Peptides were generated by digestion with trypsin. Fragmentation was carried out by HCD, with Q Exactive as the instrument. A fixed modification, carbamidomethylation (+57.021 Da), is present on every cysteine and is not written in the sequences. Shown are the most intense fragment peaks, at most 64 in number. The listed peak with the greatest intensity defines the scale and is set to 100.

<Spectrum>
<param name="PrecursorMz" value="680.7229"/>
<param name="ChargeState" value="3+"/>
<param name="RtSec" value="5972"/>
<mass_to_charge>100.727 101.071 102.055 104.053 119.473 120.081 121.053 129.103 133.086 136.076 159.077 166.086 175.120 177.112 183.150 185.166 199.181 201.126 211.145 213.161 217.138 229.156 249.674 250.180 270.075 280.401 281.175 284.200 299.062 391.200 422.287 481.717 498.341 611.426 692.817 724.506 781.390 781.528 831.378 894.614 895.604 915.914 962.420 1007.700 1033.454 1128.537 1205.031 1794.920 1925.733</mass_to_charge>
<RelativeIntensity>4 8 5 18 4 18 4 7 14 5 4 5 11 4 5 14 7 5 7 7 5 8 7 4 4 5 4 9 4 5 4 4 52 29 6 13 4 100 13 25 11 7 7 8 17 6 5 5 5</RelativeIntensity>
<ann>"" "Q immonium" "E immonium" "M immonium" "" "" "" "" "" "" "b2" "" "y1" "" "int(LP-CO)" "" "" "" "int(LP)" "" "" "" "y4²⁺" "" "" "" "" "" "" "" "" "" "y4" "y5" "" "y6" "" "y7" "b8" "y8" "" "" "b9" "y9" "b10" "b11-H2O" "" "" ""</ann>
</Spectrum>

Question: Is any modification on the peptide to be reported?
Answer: No.

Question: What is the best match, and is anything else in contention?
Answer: ASSSEQLQMALIGLLPIIR
P(correct): 99%

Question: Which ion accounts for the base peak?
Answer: Assignment for m/z 781.528: y7, i.e. the last 7 residues (GLLPIIR), charge 1+.

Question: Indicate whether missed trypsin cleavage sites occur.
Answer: It has none.